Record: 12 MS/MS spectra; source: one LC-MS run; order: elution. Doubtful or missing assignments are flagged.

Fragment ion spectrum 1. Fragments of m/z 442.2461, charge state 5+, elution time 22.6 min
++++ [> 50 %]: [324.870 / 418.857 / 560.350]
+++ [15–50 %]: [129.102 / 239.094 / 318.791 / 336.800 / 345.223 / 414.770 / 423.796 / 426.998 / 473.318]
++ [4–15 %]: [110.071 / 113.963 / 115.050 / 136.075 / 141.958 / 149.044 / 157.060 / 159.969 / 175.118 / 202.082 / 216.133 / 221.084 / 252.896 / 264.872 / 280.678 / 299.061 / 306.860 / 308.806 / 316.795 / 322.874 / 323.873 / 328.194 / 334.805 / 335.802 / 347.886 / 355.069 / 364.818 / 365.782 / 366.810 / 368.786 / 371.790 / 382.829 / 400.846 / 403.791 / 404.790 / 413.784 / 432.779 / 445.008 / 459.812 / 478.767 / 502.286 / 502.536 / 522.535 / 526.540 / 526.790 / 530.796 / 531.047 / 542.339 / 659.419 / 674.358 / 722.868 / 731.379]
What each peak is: {"175.12": "y1 +R", "345.22": "y3 +GI", "473.32": "y4 +K", "560.35": "y5 +S", "280.68": "y5++", "659.42": "y6 +V", "202.08": "b2 +SN", "328.19": "y3-NH3", "542.34": "y5-H2O", "136.08": "Y immonium"}
Plausible peptides:
* SNSNRYERLKATQVSKGIR | 0.90
Mods: none
Bond coverage: 6 of 18
Taxon: Homo sapiens
Order not shown by the fragments: S1-N2, S3-Q13, G17-I18

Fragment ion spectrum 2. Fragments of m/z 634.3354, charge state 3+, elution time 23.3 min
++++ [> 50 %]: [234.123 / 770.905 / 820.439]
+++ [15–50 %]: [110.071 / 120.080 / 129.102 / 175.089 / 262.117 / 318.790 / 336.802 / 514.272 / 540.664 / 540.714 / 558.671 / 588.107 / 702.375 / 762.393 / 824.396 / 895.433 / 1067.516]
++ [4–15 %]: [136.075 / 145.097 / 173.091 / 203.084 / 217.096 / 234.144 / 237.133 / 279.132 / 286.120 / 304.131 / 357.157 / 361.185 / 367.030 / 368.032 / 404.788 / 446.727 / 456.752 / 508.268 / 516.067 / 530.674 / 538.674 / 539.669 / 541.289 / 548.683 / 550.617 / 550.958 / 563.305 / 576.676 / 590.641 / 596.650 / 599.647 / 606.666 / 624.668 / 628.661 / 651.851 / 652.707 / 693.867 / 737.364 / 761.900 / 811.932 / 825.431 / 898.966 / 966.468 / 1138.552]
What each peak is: {"279.13": "y2 +PY", "651.85": "y10++", "702.38": "y11++ +T", "770.91": "y12++ +H", "514.27": "y12+++", "820.44": "y13++ +V", "262.12": "b2 +NF", "361.19": "b3 +V", "811.93": "b13++", "693.87": "y11-NH3++", "761.90": "y12-H2O++", "762.39": "y12-NH3++", "234.12": "a2", "628.66": "prec-NH3+++", "237.13": "int(VH)", "110.07": "H immonium", "120.08": "F immonium", "136.08": "Y immonium"}
Plausible peptides:
* NFVHTNLRKNNRQPY | 0.90
Mods: none
Bond coverage: 5 of 14
Taxon: Homo sapiens
Order not shown by the fragments: N1-F2, N6-Q13, P14-Y15
Another precursor seems to contribute: MATAASSSSLEKS, charge 2, m/z 635.30; its peaks: b2 203.08, y2 234.14, b3 304.13, y5 563.31, y7 737.36, y8 824.40, y9 895.43, y10 966.47, y11 1067.52, y12 1138.55

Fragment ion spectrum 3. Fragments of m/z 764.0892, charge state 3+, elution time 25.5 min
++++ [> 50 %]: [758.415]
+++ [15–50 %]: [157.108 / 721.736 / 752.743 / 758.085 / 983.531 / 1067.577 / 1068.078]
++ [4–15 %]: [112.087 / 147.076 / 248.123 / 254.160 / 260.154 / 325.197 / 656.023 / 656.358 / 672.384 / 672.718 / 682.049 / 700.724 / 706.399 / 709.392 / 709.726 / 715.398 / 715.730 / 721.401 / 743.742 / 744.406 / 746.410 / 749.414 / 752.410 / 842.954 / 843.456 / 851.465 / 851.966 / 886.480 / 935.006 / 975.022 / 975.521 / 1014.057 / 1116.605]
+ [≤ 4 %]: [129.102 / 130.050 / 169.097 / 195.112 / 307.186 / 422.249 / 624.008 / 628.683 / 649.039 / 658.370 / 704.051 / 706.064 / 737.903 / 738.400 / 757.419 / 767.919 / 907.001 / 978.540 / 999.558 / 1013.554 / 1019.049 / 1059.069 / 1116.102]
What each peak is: {"147.08": "y1 +Q", "248.12": "y2 +T", "757.42": "y8", "886.48": "y18++", "935.01": "y19++ +P", "983.53": "y20++ +P", "656.02": "y20+++", "1019.05": "y21++ +A", "1067.58": "y22++ +P", "254.16": "b2 +RP", "325.20": "b3 +A", "422.25": "b4 +P", "260.15": "b5++ +P", "851.47": "b17++", "130.05": "y1-NH3", "975.02": "y20-NH3++", "1059.07": "y22-NH3++", "307.19": "b3-H2O", "842.95": "b17-NH3++", "907.00": "b18-NH3++", "1013.55": "b21-NH3++", "758.09": "prec-H2O+++", "758.42": "prec-NH3+++", "169.10": "int(PA)", "195.11": "int(PP)", "112.09": "R-NH3 immonium", "656.36": "y20+++ isotope", "843.46": "b17-NH3++ isotope", "851.97": "b17++ isotope", "975.52": "y20-NH3++ isotope", "1014.06": "b21-NH3++ isotope", "1068.08": "y22++ isotope"}
Plausible peptides:
* RPAPPPISGGGYRARPAKAAATQ | 0.99
Mods: none
Bond coverage: 9 of 22
Taxon: Homo sapiens
Order not shown by the fragments: P6-R15, P16-A17, K18-A21

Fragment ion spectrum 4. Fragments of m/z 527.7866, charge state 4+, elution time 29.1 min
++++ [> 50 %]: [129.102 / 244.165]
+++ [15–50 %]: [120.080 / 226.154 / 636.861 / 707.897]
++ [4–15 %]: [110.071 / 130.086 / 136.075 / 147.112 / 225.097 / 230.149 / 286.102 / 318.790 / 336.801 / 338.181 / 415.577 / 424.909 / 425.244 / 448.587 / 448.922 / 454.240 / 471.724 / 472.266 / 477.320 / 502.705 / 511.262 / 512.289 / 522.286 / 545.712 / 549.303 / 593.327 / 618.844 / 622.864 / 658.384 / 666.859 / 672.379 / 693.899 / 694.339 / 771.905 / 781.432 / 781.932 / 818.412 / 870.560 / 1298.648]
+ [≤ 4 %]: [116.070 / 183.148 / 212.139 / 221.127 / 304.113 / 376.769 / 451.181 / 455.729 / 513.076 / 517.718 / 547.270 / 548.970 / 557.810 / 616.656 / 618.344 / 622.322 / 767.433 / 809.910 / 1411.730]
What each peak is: {"147.11": "y1 +K", "244.17": "y2 +P", "547.27": "y5 +TSD", "694.34": "y6 +F", "230.15": "b2 +TK", "454.24": "b4 +SH", "636.86": "b11++", "424.91": "b11+++", "672.38": "b12++ +A", "448.59": "b12+++", "707.90": "b13++ +A", "472.27": "b13+++", "781.43": "b14++ +F", "622.32": "b17+++ +TSD", "129.10": "y1-H2O", "130.09": "y1-NH3", "226.15": "y2-H2O", "212.14": "b2-H2O", "225.10": "int(SH)", "286.10": "int(TSD-H2O)", "304.11": "int(TSD)", "338.18": "int(SHI)", "451.18": "int(FTSD)", "110.07": "H immonium", "120.08": "F immonium", "425.24": "b11+++ isotope", "448.92": "b12+++ isotope", "781.93": "b14++ isotope"}
Plausible peptides:
* TKSHIEIIRGHAAFTSDPK | 0.90
Mods: none
Bond coverage: 8 of 18
Taxon: Homo sapiens
Order not shown by the fragments: T1-K2, S3-H4, I5-H11, T15-D17

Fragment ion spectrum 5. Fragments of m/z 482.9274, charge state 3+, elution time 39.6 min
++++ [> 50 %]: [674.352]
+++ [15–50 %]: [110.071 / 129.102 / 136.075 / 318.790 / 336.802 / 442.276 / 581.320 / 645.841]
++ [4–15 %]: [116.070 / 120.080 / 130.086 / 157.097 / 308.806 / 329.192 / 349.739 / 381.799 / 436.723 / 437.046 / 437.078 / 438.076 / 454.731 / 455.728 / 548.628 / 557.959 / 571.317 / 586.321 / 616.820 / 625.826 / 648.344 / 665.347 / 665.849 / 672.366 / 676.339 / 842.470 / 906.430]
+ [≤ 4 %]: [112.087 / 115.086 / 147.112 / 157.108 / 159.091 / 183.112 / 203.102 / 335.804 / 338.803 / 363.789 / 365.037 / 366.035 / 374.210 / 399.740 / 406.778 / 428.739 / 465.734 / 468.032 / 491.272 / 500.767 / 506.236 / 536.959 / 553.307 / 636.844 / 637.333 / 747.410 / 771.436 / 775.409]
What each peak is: {"116.07": "y1 +P", "329.19": "y3 +GR", "442.28": "y4 +L", "571.32": "y5 +E", "672.37": "y6 +T", "771.44": "y7 +V", "842.47": "y8 +A", "581.32": "y10++ +YR", "645.84": "y11++ +E", "674.35": "y12++ +G", "157.10": "b2 +VG", "676.34": "b6", "775.41": "b7 +V", "553.31": "y5-H2O", "491.27": "y9-NH3++", "637.33": "y11-NH3++", "665.35": "y12-H2O++", "129.10": "a2", "648.34": "a6", "747.41": "a7", "506.24": "int(GEYR)", "112.09": "R-NH3 immonium", "136.08": "Y immonium", "665.85": "y12-H2O++ isotope"}
Plausible peptides:
* VGEYRAVTELGRP | 0.99
Mods: none
Bond coverage: 10 of 12
Order not shown by the fragments: Y4-R5, G11-R12

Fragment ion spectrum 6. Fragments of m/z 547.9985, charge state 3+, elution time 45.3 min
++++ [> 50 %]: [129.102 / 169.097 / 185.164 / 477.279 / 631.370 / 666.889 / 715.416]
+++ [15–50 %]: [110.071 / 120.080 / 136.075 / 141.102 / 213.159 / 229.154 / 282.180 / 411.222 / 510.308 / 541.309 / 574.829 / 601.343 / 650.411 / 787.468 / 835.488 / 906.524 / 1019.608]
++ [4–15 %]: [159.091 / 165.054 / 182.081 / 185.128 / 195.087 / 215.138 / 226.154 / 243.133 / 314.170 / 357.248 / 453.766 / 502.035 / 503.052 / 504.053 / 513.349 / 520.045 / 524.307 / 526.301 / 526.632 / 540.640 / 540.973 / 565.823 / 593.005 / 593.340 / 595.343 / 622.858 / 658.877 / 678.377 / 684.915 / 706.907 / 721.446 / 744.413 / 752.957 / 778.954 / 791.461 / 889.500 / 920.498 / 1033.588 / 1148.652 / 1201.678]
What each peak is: {"229.15": "y2 +PL", "357.25": "y3 +K", "513.35": "y4 +R", "650.41": "y5 +H", "721.45": "y6 +A", "835.49": "y7 +N", "906.52": "y8 +A", "453.77": "y8++", "1019.61": "y9 +I", "510.31": "y9++", "1148.65": "y10 +E", "574.83": "y10++", "631.37": "y11++ +L", "666.89": "y12++ +A", "715.42": "y13++ +P", "477.28": "y13+++", "213.16": "b2 +IV", "889.50": "y8-NH3", "565.82": "y10-H2O++", "622.86": "y11-NH3++", "706.91": "y13-NH3++", "185.16": "a2", "141.10": "int(PA-CO)", "169.10": "int(PA)", "185.13": "int(AL)", "215.14": "int(LE-CO)", "226.15": "int(KP)", "243.13": "int(LE)", "282.18": "int(PAL)", "314.17": "int(ALE)", "411.22": "int(PALE)", "524.31": "int(PALEI)", "595.34": "int(PALEIA)", "110.07": "H immonium"}
Plausible peptides:
* IVPALEIANAHRKPL | 0.99
Mods: none
Bond coverage: 12 of 14
Taxon: Homo sapiens
Order not shown by the fragments: I1-V2, P14-L15

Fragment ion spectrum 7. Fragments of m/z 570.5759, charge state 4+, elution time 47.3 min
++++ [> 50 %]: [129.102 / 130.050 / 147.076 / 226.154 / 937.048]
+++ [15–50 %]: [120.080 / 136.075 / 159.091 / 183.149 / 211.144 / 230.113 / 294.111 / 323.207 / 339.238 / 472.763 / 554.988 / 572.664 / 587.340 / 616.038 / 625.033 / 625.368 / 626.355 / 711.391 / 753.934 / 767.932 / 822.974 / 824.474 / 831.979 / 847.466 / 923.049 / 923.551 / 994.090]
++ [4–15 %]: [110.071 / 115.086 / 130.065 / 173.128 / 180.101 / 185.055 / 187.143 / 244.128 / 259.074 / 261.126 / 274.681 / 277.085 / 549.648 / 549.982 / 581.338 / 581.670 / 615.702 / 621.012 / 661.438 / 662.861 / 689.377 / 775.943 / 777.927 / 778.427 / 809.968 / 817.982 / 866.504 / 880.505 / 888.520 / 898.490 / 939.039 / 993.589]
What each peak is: {"147.08": "y1 +Q", "294.11": "y2 +M(ox)", "211.14": "b2 +LP", "339.24": "b3 +K", "661.44": "b6 +PPK", "831.98": "b15++", "554.99": "b15+++", "880.51": "b16++ +P", "587.34": "b16+++", "937.05": "b17++ +L", "625.03": "b17+++", "993.59": "b18++ +L", "130.05": "y1-NH3", "230.11": "y2-CH4SO", "277.09": "y2-NH3", "822.97": "b15-H2O++", "183.15": "a2", "323.21": "int(PKP)", "625.37": "b17+++ isotope", "994.09": "b18++ isotope"}
Plausible peptides:
* LPKPPKPVSKMRMATPLLM(ox)Q | 0.90
Mods: oxidation on M19
Bond coverage: 8 of 19
Taxon: Homo sapiens
Order not shown by the fragments: L1-P2, P4-K6, P7-T15

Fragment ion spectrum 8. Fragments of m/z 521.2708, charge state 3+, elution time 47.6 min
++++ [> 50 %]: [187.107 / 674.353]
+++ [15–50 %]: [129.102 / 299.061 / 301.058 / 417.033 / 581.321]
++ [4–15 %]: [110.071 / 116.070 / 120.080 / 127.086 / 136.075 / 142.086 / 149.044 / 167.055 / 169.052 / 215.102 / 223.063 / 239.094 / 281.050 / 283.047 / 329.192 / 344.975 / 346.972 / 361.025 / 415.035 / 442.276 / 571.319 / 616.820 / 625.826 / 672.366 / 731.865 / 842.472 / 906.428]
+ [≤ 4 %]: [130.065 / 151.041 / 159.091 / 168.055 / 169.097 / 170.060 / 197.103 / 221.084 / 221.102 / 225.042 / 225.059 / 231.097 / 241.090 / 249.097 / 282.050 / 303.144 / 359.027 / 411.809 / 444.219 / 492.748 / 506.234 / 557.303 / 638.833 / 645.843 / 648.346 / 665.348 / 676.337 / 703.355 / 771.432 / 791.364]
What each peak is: {"116.07": "y1 +P", "329.19": "y3 +GR", "442.28": "y4 +L", "571.32": "y5 +E", "672.37": "y6 +T", "771.43": "y7 +V", "842.47": "y8 +A", "581.32": "y10++ +YR", "645.84": "y11++ +E", "674.35": "y12++ +G", "215.10": "b2 +DV", "791.36": "b7", "665.35": "y12-H2O++", "187.11": "a2", "231.10": "int(TE)", "506.23": "int(GEYR)", "136.08": "Y immonium"}
Plausible peptides:
* DVGEYRAVTELGRP | 0.98
Mods: none
Bond coverage: 10 of 13
Order not shown by the fragments: D1-V2, Y5-R6, G12-R13

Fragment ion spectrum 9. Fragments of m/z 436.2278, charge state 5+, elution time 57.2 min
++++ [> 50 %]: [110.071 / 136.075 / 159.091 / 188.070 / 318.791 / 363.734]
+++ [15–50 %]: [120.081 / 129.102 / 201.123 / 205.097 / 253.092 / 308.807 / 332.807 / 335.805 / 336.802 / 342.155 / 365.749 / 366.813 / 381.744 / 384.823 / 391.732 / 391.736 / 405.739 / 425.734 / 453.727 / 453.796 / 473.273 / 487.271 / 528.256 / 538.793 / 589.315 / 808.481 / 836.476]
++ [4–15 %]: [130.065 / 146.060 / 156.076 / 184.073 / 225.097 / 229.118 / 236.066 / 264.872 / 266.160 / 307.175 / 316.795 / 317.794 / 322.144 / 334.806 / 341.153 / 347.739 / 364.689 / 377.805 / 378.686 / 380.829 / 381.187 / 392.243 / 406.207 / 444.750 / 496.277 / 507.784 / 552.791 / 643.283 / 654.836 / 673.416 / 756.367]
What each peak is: {"205.10": "y1 +W", "342.16": "y2 +H", "507.78": "y8++", "589.32": "y9++ +Y", "654.84": "y10++ +M", "229.12": "b2 +LD", "756.37": "b6", "378.69": "b6++", "201.12": "a2", "381.19": "int(DHK)", "528.26": "int(DHKF)", "110.07": "H immonium", "120.08": "F immonium", "136.08": "Y immonium", "159.09": "W immonium"}
Plausible peptides:
* LDHKFDLMYAKRAFVHW | 0.90
Mods: none
Bond coverage: 7 of 16
Order not shown by the fragments: L1-D2, H3-D6, A10-V15

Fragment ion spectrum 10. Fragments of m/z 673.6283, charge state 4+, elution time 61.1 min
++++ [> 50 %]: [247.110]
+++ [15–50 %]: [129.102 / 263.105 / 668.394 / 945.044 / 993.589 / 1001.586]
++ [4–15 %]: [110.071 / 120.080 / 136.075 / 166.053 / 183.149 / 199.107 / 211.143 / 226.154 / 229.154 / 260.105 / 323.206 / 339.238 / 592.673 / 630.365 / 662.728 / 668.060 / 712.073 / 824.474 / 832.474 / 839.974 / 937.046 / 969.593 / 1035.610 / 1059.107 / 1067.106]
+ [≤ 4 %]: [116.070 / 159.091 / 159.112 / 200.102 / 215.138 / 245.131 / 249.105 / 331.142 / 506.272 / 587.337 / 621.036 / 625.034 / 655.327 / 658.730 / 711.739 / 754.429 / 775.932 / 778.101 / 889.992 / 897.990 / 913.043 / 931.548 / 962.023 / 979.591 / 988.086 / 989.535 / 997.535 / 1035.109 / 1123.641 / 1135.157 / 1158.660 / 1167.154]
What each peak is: {"166.05": "y1 +M(ox)", "263.11": "y2 +P", "211.14": "b2 +LP", "339.24": "b3 +K", "587.34": "b16+++", "937.05": "b17++ +L", "625.03": "b17+++", "993.59": "b18++ +L", "662.73": "b18+++", "1059.11": "b19++ +M", "1158.66": "b21++ +QA", "199.11": "y2-CH4SO", "183.15": "a2", "323.21": "int(PKP)", "331.14": "int(MQA)"}
Plausible peptides:
* LPKPPKPVSKMRMATPLLMQALPM(ox) | 0.45
* LPKPPKPVSKMRM(ox)ATPLLMQALPM | 0.20
* LPKPPKPVSKM(ox)RMATPLLMQALPM | 0.20
Positional isomers that this scan does not fully resolve.
Taxon: Homo sapiens

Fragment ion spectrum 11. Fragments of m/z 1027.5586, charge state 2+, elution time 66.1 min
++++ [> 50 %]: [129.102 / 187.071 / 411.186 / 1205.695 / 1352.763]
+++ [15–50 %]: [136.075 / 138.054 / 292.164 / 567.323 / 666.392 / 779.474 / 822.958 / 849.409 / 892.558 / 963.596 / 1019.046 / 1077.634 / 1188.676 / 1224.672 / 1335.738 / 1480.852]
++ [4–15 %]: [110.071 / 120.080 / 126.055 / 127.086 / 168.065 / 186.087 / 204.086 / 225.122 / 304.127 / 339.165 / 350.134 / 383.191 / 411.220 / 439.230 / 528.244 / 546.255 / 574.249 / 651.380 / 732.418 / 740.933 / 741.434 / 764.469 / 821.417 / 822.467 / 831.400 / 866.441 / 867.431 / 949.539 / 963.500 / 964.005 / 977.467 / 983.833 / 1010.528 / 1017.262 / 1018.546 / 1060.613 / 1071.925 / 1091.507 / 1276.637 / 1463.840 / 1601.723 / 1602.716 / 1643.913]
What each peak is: {"411.22": "y3 +YTK", "567.32": "y4 +R", "666.39": "y5 +V", "779.47": "y6 +L", "892.56": "y7 +L", "963.60": "y8 +A", "1077.63": "y9 +N", "1205.70": "y10 +Q", "1352.76": "y11 +F", "1480.85": "y12 +K", "740.93": "y12++", "822.47": "y13++ +Y", "225.12": "b2 +(pyro)-QL", "411.19": "b4 +GE", "574.25": "b5 +Y", "849.41": "b7 +KF", "977.47": "b8 +Q", "1091.51": "b9 +N", "546.26": "b9++", "129.10": "y1-H2O", "1060.61": "y9-NH3", "1188.68": "y10-NH3", "1335.74": "y11-NH3", "1463.84": "y12-NH3", "732.42": "y12-NH3++", "831.40": "b7-H2O", "383.19": "a4", "821.42": "a7", "1018.55": "prec-H2O++", "1019.05": "prec-NH3++", "186.09": "int(NA)", "187.07": "int(GE)", "292.16": "int(YK)", "350.13": "int(GEY)", "439.23": "int(YKF)", "120.08": "F immonium", "136.08": "Y immonium", "741.43": "y12++ isotope"}
Plausible peptides:
* (pyro)-QLGEYKFQNALLVRYTK | 0.99
Mods: cyclisation to pyroglutamate on the N-terminus
Bond coverage: 12 of 16
Taxon: Homo sapiens
Order not shown by the fragments: Q1-L2, G3-E4, Y15-K17

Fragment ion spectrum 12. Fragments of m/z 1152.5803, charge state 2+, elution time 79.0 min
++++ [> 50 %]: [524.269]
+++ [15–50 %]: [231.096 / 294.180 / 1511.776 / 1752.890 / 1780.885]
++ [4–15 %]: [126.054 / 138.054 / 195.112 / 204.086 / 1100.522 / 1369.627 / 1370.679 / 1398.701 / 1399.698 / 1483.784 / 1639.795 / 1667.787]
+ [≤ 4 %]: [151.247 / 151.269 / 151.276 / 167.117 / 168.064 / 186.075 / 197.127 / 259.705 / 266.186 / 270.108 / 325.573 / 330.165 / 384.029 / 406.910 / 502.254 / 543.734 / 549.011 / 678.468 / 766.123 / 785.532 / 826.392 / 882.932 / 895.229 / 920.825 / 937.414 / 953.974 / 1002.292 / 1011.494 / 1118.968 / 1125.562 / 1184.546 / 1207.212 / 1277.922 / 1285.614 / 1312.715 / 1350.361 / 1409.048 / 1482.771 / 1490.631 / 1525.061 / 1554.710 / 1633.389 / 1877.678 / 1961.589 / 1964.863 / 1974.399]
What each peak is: {"231.10": "y2 +PD", "330.17": "y3 +V", "524.27": "y5 +PP", "270.11": "b3 +GPD", "1125.56": "b11", "1369.63": "b13 +ED", "1554.71": "b15 +AN", "1667.79": "b16 +L", "1780.89": "b17 +I", "1639.80": "a16", "1752.89": "a17", "167.12": "int(PP-CO)", "195.11": "int(PP)", "197.13": "int(PV)", "294.18": "int(PPV)"}
Plausible peptides:
* GPDPSSPAFRIEDANLIPPVPD | 0.90
Mods: none
Bond coverage: 8 of 21
Taxon: Homo sapiens
Order not shown by the fragments: G1-D3, P4-I11, E12-D13, A14-N15, P21-D22

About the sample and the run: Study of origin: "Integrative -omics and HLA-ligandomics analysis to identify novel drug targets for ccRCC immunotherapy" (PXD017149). Source species: Homo sapiens. The peptides were analyzed without enzymatic digestion. The fragmentation method was HCD, and the measurements were made on LTQ Orbitrap.